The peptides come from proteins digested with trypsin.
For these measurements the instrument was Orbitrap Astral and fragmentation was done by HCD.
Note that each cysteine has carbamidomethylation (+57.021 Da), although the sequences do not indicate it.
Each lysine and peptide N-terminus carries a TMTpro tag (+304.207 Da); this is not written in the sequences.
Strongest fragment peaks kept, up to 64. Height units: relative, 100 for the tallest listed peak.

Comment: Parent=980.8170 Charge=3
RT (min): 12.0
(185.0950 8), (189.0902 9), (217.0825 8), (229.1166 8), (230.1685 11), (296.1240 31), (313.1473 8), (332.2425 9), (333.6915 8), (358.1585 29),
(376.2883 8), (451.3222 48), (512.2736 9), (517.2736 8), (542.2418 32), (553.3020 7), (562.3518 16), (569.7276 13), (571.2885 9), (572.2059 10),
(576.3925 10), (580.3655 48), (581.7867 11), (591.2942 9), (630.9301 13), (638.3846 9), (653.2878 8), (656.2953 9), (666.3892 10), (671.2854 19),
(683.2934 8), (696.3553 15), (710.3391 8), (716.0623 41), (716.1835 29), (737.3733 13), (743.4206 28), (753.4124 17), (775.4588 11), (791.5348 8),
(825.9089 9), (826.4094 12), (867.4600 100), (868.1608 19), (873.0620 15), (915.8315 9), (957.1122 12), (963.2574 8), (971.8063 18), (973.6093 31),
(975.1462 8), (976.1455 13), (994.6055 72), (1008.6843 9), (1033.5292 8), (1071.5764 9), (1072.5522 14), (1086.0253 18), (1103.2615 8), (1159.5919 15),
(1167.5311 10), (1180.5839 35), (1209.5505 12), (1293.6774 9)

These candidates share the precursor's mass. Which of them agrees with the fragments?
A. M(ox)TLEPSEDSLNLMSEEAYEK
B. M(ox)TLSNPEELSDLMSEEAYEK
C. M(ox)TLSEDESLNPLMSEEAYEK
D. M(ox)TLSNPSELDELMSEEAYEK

D = M(ox)TLSNPSELDELMSEEAYEK. Match counts for b and y ions: 7 for A, 9 for B, 8 for C and 11 for D.

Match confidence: 99%
Peak identities: 451.3222 (y(1)), 553.3020 (b(2)), 562.3518 (y(2)-H2O), 571.2885 (y(7)-H2O++), 580.3655 (y(2)), 638.3846 (a(3)), 666.3892 (b(3)), 743.4206 (y(3)), 753.4124 (b(4)), 867.4600 (b(5)), 975.1462 (p-NH3+++), 1033.5292 (b(7)-H2O), 1072.5522 (y(6)), 1086.0253 (y(16)-NH3++), 1159.5919 (y(7)), 1180.5839 (b(8)), 1293.6774 (b(9))